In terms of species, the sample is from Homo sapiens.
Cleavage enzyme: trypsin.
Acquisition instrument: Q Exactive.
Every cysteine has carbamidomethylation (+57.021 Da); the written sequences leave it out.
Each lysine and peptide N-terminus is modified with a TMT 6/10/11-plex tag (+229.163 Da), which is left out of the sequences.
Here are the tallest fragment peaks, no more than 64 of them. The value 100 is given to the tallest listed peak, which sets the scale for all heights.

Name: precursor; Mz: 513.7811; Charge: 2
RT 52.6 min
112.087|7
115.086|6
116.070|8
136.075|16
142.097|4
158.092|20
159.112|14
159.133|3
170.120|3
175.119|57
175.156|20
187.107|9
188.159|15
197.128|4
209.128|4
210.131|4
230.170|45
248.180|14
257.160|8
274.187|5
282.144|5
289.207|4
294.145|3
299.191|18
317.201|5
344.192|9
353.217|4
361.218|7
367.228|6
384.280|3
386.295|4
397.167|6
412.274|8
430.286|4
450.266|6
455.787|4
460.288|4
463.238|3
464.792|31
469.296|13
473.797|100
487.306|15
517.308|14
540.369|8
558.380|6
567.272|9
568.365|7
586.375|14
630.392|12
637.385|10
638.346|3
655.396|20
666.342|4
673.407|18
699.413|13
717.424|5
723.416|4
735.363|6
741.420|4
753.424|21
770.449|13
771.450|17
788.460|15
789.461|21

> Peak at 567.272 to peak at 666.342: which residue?
Taking the difference yields 99.070, in agreement with valine (V), residue mass 99.068.

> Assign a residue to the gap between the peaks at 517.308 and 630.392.
The gap equals 113.084 and corresponds to leucine or isoleucine (L/I), which has a residue mass of 113.084.

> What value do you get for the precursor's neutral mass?
First m/z − 1.00728, then × 2: 1025.548 Da.

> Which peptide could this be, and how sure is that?
S[Phospho]LGVSVR
Match confidence: confident

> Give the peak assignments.
mz,ion
175.12,y1
230.17,cleaved tag
464.79,p-H3PO4++
655.40,b5-H3PO4
158.09,y1-NH3
517.31,y5
469.30,b3-H3PO4
630.39,y6
344.19,y3-NH3
567.27,b3
257.16,y2-NH3
412.27,b2-H3PO4
568.37,b4-H3PO4
112.09,Imm-R-NH3
361.22,y3
397.17,b1
735.36,b5-H2O
274.19,y2
666.34,b4
460.29,y4
638.35,a4

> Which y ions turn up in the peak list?
y1, y2, y3, y4, y5 and y6.